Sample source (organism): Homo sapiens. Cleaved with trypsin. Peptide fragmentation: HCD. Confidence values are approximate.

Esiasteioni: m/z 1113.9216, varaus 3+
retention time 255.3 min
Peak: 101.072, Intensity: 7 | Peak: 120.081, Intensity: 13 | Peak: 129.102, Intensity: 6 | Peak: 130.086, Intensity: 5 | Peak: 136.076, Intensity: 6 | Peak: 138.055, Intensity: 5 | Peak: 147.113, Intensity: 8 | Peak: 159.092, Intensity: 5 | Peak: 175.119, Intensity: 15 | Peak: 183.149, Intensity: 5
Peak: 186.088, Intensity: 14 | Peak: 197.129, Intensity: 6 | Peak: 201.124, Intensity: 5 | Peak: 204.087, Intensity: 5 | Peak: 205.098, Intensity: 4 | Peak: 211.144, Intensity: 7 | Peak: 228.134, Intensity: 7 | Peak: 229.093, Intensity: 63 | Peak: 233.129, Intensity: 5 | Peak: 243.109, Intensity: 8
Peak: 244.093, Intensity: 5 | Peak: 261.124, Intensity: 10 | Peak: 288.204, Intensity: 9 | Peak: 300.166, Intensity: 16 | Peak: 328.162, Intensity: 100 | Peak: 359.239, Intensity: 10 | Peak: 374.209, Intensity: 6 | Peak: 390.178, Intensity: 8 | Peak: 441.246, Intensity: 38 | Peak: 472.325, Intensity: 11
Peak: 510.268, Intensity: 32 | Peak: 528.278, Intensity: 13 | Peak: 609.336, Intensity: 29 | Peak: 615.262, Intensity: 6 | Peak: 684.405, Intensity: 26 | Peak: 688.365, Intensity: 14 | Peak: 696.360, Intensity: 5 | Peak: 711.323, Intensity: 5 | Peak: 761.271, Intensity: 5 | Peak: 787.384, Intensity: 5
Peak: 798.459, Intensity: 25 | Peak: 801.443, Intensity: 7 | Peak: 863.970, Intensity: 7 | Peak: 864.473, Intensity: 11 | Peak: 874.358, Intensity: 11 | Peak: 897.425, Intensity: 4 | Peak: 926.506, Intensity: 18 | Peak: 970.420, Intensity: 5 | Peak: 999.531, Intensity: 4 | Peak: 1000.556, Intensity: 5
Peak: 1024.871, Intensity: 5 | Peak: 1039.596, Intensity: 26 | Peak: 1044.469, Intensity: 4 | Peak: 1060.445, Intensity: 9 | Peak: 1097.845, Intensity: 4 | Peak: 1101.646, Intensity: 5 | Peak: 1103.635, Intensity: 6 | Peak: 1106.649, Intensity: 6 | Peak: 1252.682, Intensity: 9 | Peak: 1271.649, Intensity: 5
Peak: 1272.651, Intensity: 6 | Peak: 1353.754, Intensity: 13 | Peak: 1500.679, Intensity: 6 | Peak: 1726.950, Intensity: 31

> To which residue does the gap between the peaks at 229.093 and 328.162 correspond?
Delta = 99.069; match: valine (V) (residue mass 99.068).

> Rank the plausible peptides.
1. [+43.0058]-GQVLSVC[+57.0215]VEEENIIPYITNVLQNPDLALR, probability 99%

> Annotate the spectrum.
175.119 -> y(1), 288.204 -> y(2), 359.239 -> y(3), 472.325 -> y(4), 684.405 -> y(6), 798.459 -> y(7), 926.506 -> y(8), 1039.596 -> y(9), 1252.682 -> y(11), 1353.754 -> y(12), 1726.950 -> y(15), 863.970 -> y(15)(2+), 229.093 -> b(2), 328.162 -> b(3), 441.246 -> b(4), 528.278 -> b(5), 787.384 -> b(7), 1500.679 -> b(13), 510.268 -> b(5)-H2O, 609.336 -> b(6)-H2O, 300.166 -> a(3), 183.149 -> int(IP-CO), 201.124 -> int(LS), 211.144 -> int(IP), 228.134 -> int(QV), 233.129 -> int(PY-CO), 243.109 -> int(QN), 244.093 -> int(EN), 261.124 -> int(PY), 374.209 -> int(IPY), 688.365 -> int(PYITNV), 101.072 -> immonium Q, 136.076 -> immonium Y, 864.473 -> y(15)(2+) M+1

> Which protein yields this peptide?
Clathrin heavy chain 1 (CLTC, Q00610), residues 322 to 350.

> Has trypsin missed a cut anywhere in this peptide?
None present.

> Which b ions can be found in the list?
b2, b3, b4, b5, b7 and b13.

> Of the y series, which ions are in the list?
y1, y2, y3, y4, y6, y7, y8, y9, y11, y12 and y15.